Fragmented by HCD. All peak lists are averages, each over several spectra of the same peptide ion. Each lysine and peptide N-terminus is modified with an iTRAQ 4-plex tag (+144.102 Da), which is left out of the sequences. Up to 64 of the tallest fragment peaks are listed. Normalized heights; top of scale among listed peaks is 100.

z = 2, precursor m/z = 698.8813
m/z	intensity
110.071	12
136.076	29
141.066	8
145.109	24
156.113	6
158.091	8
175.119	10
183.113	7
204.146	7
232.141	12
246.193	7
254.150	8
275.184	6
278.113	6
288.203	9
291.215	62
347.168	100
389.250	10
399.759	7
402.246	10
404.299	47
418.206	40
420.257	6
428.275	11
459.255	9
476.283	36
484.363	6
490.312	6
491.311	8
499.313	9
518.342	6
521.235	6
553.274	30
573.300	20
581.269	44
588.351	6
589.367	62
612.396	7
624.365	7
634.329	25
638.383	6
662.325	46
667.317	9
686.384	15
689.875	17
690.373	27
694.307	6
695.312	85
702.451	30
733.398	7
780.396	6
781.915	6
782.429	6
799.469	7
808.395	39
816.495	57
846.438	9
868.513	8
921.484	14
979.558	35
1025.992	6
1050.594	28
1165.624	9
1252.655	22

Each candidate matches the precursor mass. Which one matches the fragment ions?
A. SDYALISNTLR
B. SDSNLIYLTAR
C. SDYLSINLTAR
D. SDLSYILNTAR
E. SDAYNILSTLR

E

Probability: 0.99
Peak annotations: {"immonium Y": 136.08, "intact tag": 145.11, "y1-NH3": 158.09, "y1": 175.12, "a1": 204.15, "b1": 232.14, "int(YN)": 278.11, "y2": 288.20, "b2": 347.17, "y3": 389.25, "b3": 418.21, "y4-NH3": 459.26, "y4": 476.28, "a4": 553.27, "b4": 581.27, "y5": 589.37, "a5": 667.32, "prec-H2O 2+": 689.88, "prec-NH3 2+": 690.37, "b5": 695.31, "y6": 702.45, "a6": 780.40, "y7-NH3": 799.47, "b6": 808.40, "y7": 816.50, "b7": 921.48, "y8": 979.56, "y9": 1050.59, "y10": 1165.62}